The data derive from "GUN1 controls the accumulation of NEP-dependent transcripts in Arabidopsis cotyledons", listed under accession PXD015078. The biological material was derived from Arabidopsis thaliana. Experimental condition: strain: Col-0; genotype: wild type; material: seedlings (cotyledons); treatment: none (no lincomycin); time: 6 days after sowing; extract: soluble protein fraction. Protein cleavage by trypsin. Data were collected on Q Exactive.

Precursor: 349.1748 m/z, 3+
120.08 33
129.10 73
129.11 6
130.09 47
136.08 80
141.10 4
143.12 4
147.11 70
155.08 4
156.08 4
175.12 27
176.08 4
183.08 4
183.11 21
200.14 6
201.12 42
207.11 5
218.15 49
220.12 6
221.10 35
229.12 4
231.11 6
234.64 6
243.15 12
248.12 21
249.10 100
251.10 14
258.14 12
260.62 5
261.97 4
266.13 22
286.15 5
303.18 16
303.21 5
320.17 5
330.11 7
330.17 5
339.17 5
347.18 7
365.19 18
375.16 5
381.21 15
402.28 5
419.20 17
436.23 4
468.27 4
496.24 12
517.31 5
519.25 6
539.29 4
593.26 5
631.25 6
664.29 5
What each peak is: 147.11 is y1 +K | 218.15 is y2 +A | 381.21 is y3 +Y | 496.24 is y4 +D | 266.13 is b2 +QH | 365.19 is b3 +V | 436.23 is b4 +A | 129.10 is y1-H2O | 130.09 is y1-NH3 | 200.14 is y2-H2O | 201.12 is y2-NH3 | 593.26 is y5-NH3 | 664.29 is y6-NH3 | 248.12 is b2-H2O | 249.10 is b2-NH3 | 347.18 is b3-H2O | 419.20 is b4-NH3 | 136.08 is immonium Y
Proposed sequence: QHVANDYAK (prob. 0.99)
PTMs: none
Molecular formula: C45H68N14O15
Monoisotopic mass: 1044.4989 Da
Mass error: +3.5 ppm
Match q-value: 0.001